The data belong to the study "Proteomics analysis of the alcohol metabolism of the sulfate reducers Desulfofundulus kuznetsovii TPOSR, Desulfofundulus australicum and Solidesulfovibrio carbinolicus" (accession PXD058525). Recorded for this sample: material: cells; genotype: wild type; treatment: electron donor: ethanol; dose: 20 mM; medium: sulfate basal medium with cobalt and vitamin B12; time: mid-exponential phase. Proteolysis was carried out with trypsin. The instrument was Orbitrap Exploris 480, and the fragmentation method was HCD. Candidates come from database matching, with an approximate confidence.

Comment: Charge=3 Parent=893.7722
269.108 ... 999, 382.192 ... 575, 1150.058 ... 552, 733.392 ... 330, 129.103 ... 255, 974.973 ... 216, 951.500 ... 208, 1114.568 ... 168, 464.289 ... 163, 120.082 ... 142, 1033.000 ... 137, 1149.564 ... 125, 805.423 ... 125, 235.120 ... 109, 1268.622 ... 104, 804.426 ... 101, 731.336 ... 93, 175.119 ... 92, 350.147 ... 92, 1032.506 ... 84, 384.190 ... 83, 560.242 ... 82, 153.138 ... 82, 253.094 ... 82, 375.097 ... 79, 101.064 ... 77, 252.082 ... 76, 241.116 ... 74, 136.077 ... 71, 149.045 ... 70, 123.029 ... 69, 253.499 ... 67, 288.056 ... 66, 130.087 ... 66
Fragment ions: immonium F at 120.082 | y1-H2O at 129.103 | y1-NH3 at 130.087 | immonium Y at 136.077 | int PH at 235.120 | a2 at 241.116 | int HD at 253.094 | b2 at 269.108 | int PHD at 350.147 | b3 at 382.192 | y4 at 464.289 | int PGFEE at 560.242 | b6 at 731.336 | y7 at 733.392 | y8 at 804.426 | y9 at 951.500 | y17++ at 974.973 | y18++ at 1032.506 | y18++ isotope at 1033.000 | y10 at 1114.568 | y20++ at 1149.564
Proposed sequence: MHIPHDPGFEEKFYFAPGDLGFK (0.90)
Chemical formula: C128H175N29O33S
Calculated monoisotopic mass: 2678.2628 Da
Precursor error: +11.9 ppm
Backbone bonds with an ion: 9 of 22
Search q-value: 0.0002
Protein match: Acyltransferase (C3Y92_15525, A0A4P6HMX0)
Position in protein: 118-140
Stretches of unproven order: M1-H2, P4-H5, P7-F13, P17-D19, L20-K23